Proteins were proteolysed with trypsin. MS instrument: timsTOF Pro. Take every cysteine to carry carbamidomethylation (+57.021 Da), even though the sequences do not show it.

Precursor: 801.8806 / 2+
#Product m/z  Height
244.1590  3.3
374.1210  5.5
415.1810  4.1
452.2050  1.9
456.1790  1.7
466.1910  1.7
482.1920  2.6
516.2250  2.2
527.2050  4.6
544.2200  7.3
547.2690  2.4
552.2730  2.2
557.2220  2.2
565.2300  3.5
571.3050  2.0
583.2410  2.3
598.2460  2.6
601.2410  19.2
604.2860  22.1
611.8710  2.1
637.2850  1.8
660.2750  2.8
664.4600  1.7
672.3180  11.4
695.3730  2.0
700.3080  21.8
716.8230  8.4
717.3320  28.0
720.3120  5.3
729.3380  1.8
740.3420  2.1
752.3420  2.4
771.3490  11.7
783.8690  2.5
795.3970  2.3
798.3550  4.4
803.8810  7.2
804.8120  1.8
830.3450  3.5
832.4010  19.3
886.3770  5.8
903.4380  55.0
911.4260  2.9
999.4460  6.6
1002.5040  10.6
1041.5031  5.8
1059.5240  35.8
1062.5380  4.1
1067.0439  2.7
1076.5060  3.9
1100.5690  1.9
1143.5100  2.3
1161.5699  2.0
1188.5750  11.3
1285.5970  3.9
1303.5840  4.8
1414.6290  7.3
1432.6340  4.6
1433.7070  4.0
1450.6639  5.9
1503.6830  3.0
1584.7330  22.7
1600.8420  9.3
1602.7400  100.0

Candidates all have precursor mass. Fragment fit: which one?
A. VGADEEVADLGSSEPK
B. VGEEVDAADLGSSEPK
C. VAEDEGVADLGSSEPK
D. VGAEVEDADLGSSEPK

Option C. The b and y ion matches total 13 for A, 13 for B, 20 for C and 11 for D.

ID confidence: 90%
Fragment ions:
415.18 b4
516.23 a5
544.22 b5
547.27 y5
583.24 b6-H2O
601.24 b6
604.29 y6
672.32 a7
700.31 b7
716.82 y14++
752.34 y15++
771.35 b8
832.40 y8
886.38 b9
903.44 y9
999.45 b10
1002.50 y10
1041.50 y11-H2O
1059.52 y11
1143.51 b12
1188.58 y12
1285.60 y13-H2O
1303.58 y13
1414.63 y14-H2O
1432.63 y14
1503.68 y15
1602.74 precursor